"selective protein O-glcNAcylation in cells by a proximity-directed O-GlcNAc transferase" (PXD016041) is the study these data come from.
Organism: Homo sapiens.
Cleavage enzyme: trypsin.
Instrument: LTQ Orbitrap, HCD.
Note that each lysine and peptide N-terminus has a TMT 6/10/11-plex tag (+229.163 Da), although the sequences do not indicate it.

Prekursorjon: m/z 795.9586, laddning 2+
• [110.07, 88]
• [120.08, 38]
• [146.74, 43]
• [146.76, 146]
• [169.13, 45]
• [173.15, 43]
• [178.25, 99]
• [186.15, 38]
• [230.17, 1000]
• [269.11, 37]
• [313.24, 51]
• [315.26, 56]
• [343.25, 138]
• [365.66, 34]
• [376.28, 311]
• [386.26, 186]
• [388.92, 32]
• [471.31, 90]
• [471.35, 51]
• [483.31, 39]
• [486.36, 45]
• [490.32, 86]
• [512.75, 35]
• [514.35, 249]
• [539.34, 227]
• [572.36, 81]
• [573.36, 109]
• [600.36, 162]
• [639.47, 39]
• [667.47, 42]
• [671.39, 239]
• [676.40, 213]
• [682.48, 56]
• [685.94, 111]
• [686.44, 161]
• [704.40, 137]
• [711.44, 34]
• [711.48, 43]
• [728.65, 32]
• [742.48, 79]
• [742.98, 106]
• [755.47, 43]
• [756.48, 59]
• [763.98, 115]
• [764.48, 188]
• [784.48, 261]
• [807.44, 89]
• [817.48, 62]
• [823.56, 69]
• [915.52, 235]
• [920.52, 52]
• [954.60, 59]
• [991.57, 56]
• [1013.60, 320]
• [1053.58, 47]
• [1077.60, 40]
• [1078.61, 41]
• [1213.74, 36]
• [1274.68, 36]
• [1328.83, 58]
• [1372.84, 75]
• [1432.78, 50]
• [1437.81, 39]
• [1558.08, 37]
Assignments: 376.28 (y1) | 539.34 (y2) | 676.40 (y3) | 807.44 (y4) | 920.52 (y5) | 991.57 (y6) | 343.25 (b1) | 471.31 (b2) | 600.36 (b3) | 671.39 (b4) | 784.48 (b5) | 915.52 (b6) | 315.26 (a1) | 572.36 (a3) | 756.48 (a5) | 110.07 (immonium H) | 230.17 (whole tag)
Peptide: LQEALMHYK
Match confidence: near certain
Chemical formula: C67[13C]8H121N15[15N]2O18S
Theoretical neutral mass: 1589.9005 Da
Explained intensity: 49%
Backbone bonds with an ion: 8 of 8
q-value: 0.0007
Source protein: UDP-N-acetylglucosamine--peptide N-acetylglucosaminyltransferase 110 kDa subunit (OGT, O15294)
Protein's organism: Homo sapiens
Precursor neutral mass: 1589.903 Da